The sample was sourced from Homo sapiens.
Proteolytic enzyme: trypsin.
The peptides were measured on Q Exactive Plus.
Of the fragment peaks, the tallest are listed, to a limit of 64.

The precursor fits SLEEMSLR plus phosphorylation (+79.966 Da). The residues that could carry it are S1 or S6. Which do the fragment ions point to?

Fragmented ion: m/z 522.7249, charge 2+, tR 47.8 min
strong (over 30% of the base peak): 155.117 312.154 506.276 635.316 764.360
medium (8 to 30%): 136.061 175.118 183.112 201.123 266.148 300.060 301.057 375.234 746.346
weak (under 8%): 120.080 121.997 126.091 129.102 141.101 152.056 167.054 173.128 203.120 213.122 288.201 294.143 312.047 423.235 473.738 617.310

y(4) at 506.276, y(5) at 635.316 and y(6) at 764.360 can be explained by S1 but not by S6. The peptide is S(ph)LEEMSLR; the site is S1.

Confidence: near certain
Marked peaks: 173.128 internal SL-CO, 175.118 y(1), 183.112 b(2)-H3PO4, 201.123 internal SL, 288.201 y(2), 312.154 b(3)-H3PO4, 375.234 y(3), 473.738 p-H3PO4(2+), 506.276 y(4), 617.310 y(5)-H2O, 635.316 y(5), 746.346 y(6)-H2O, 764.360 y(6)